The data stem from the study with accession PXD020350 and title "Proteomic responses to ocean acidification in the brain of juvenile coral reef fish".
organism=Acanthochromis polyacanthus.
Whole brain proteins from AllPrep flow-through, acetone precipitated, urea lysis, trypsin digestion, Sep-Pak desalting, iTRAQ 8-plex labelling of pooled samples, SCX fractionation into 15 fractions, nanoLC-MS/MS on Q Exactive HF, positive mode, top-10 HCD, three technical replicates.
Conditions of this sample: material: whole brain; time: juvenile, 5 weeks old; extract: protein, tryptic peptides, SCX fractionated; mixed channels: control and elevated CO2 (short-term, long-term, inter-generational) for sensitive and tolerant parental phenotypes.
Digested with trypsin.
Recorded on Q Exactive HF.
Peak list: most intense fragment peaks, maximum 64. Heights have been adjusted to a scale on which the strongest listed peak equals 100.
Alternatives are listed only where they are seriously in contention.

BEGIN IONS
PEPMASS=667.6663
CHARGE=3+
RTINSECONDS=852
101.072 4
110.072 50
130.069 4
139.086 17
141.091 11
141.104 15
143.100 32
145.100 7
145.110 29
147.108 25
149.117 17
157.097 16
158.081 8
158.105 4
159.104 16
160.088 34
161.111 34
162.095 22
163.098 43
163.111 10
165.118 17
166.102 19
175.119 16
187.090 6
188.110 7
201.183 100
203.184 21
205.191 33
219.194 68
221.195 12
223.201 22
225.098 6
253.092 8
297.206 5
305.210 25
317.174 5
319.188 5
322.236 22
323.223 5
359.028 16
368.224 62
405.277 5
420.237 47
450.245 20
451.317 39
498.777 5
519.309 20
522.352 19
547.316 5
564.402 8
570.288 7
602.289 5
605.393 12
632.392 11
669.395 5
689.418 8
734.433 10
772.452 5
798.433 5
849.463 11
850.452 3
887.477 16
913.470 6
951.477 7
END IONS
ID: [iTRAQ8plex]-DVLGM[Oxidation]DHDEM[Oxidation]AK[iTRAQ8plex]
Confidence: 0.99
Not ruled out: none in contention
PTMs: an iTRAQ 8-plex tag on the N-terminus, oxidation on M5, oxidation on M10 and an iTRAQ 8-plex tag on K12 | Theoretical neutral mass: 1999.9804 Da | Mass error: -1.7 ppm | Share of listed intensity explained: 26% | Cleavages seen: 10 of 11 | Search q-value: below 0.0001 | Taxon: Acanthochromis polyacanthus
Interpreted peaks: imm(H) at 110.072, cleaved tag at 305.210, b1 at 420.237, y1 at 451.317, b2 at 519.309, y2 at 522.352, b8^2 at 602.289, y3-64 at 605.393, b3 at 632.392, y3 at 669.395, b4 at 689.418, y4-64 at 734.433, b5-64 at 772.452, y4 at 798.433, y5-64 at 849.463, b6-64 at 887.477, y5 at 913.470, b6 at 951.477